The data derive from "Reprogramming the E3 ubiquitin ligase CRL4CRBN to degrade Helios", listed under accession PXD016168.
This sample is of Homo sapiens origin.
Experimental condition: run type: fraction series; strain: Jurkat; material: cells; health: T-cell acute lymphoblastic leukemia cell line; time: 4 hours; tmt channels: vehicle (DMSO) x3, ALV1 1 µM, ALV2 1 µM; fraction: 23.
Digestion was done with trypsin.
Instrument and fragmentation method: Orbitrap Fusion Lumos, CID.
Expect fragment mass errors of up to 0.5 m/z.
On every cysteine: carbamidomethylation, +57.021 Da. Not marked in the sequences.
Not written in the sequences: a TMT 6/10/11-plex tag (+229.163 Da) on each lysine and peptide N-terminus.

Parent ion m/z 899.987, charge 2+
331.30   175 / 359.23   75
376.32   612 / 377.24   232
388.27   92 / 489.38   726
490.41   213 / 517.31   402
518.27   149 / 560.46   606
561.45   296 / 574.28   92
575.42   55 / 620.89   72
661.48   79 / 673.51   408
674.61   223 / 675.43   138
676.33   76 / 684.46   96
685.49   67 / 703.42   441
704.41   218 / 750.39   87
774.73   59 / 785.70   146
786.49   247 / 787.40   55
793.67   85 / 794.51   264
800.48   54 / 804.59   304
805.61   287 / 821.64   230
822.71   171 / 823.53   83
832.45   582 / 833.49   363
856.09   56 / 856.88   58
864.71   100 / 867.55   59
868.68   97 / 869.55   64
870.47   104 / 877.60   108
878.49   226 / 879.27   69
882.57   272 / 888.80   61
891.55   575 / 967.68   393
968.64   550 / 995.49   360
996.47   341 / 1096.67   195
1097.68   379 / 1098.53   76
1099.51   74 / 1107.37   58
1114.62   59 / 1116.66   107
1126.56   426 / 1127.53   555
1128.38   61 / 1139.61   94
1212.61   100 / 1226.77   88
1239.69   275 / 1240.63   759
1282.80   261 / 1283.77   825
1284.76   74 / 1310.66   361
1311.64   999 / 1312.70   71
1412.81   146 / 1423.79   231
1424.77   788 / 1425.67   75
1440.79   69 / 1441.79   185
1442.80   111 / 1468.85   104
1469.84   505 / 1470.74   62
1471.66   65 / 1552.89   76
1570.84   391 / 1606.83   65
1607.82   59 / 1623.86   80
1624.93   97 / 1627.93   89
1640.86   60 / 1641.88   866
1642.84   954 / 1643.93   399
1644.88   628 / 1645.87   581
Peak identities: 376.32 y1; 560.46 y3; 673.51 y4; 804.59 y5; 967.68 y6; 1096.67 y7; 1282.80 y9; 1468.85 y11; 331.30 b1; 388.27 b2; 517.31 b3; 574.28 b4; 703.42 b5; 832.45 b6; 995.49 b7; 1126.56 b8; 1239.69 b9; 1310.66 b10; 1423.79 b11; 359.23 y1-NH3; 786.49 y5-H2O; 489.38 y2 or a3; 518.27 b3 M+1; 561.45 y3 M+1; 674.61 y4 M+1; 704.41 b5 M+1; 787.40 y5-H2O M+1; 833.49 b6 M+1
Candidates:
* TGEGEEYMLALK - 99%
PTMs: only the fixed ones | Calculated mass: 1797.9588 Da | Share of listed intensity explained: 35% | Cleavages seen: 11 of 11 | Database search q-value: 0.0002 | Protein match: DNA-directed RNA polymerase III subunit RPC7 (POLR3G, O15318) | Position in protein: 50-61 | Observed mass: 1797.959 Da